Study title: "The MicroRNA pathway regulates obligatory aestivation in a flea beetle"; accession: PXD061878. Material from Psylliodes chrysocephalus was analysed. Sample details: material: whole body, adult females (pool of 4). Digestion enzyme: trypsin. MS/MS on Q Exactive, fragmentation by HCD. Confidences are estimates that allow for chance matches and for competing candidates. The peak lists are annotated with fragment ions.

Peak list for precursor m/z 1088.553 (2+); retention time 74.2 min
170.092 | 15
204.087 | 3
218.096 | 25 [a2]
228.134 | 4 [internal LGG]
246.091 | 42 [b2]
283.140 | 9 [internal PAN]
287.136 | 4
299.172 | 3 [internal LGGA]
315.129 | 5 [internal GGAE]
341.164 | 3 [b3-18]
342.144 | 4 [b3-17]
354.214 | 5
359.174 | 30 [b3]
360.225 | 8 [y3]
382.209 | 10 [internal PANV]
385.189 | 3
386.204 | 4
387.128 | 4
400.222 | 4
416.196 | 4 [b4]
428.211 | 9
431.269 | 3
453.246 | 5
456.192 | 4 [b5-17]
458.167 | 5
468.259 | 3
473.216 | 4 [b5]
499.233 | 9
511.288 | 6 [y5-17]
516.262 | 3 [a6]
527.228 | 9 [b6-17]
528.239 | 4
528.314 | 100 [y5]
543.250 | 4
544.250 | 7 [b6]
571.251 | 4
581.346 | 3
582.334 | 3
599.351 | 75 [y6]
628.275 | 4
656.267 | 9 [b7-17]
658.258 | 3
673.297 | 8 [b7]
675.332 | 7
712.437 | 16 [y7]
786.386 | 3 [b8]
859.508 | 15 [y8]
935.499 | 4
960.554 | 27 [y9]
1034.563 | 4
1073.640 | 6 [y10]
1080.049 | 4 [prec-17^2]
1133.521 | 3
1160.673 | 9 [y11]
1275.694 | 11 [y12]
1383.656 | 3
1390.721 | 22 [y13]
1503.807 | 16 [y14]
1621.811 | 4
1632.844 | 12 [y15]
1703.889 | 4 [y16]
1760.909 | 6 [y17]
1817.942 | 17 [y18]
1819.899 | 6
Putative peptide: NMLGGAELDDSITFIAPANVK
Reliability: very strong, 99%
Alternatives: none
Elemental formula: C95H154N24O32S
Calculated monoisotopic mass: 2175.0882 Da
Share of listed intensity explained: 80%
Bonds covered: 16 of 20
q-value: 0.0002
Protein: Cathepsin L (PSYICH_LOCUS10168, A0A9P0D0D5)
Taxon: Psylliodes chrysocephalus
Precursor neutral mass: 2175.091 Da